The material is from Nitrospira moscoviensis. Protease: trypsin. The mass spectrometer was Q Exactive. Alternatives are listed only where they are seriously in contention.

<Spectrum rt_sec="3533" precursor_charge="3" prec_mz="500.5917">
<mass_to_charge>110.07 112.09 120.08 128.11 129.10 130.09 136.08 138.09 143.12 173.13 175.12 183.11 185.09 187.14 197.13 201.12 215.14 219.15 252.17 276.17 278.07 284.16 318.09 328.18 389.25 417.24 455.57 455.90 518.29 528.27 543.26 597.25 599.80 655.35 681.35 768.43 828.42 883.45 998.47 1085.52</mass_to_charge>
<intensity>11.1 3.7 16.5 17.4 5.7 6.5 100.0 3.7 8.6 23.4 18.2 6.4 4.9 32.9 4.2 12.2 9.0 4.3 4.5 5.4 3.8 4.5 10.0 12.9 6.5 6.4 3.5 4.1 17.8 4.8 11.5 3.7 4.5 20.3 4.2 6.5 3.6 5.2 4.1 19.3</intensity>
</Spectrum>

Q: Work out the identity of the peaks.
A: y1 +R at 175.12, y2 +T at 276.17, y3 +L at 389.25, y4 +E at 518.29, y5 +H at 655.35, y5 2+ at 328.18, y6 +I at 768.43, y7 +D at 883.45, y9 +SD at 1085.52, y9 2+ at 543.26, y10 2+ +L at 599.80, b2 +VT at 201.12, b2-H2O at 183.11, b3-H2O at 284.16, a2 at 173.13, internal TL-CO at 187.14, internal TL-H2O at 197.13, internal TL at 215.14, internal SDD at 318.09, imm. H at 110.07, imm. R-NH3 at 112.09

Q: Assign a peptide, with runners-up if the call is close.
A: VTTLSDDIHELTR
ID confidence: 99%

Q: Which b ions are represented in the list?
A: b2.